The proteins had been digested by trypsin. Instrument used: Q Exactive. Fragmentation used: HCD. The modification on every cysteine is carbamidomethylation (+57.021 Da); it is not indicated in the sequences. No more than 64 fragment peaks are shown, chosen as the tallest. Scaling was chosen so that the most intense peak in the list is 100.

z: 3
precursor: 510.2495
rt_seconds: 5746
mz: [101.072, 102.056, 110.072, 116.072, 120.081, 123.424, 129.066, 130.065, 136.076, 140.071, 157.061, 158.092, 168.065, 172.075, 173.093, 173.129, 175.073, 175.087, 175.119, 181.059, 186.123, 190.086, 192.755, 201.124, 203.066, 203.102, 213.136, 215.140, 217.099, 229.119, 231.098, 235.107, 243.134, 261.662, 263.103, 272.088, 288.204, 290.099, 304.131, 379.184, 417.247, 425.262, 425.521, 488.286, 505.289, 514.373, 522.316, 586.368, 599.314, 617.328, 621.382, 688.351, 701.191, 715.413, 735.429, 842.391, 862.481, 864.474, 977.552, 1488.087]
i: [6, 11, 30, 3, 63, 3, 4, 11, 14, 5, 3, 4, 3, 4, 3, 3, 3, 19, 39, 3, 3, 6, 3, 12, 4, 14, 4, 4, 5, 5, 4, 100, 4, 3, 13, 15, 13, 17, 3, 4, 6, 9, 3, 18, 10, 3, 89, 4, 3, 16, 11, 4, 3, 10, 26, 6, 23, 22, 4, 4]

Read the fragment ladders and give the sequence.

The precursor sits at m/z 510.2495 with charge 3+, so the neutral mass is 1527.727 Da.

y series, read from the C-terminus, starting from water plus a proton (19.018):
y1 175.119: +156.101 = R
y2 288.204: +113.085 = L/I
y3 425.262: +137.058 = H
y4 522.316: +97.054 = P
y5 621.382: +99.066 = V
y6 735.429: +114.047 = N
y7 864.474: +129.045 = E
y8 977.552: +113.078 = L/I
Mass difference, last y ion to MH+: 551.18 = a stretch that the mass alone does not identify

Sequence with mass gaps: [551.18]LENVPHLR. Read L as L or I.

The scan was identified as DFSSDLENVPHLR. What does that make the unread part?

551.18 = DFSSD (calculated 551.186)
Its calculated mass is 1527.732 Da, and the precursor gives 1527.727.

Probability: 99%
Assigned peaks: 175.119 = y1, 288.204 = y2, 425.262 = y3, 213.136 = y3++, 522.316 = y4, 261.662 = y4++, 621.382 = y5, 735.429 = y6, 864.474 = y7, 977.552 = y8, 263.103 = b2, 158.092 = y1-NH3, 505.289 = y4-NH3, 235.107 = a2, 157.061 = int SS-H2O, 175.073 = int SS, 201.124 = int DL-CO, 203.066 = int SD, 215.140 = int LE-CO, 229.119 = int DL, 243.134 = int LE, 272.088 = int SSD-H2O, 290.099 = int SSD, 102.056 = immonium E, 110.072 = immonium H, 120.081 = immonium F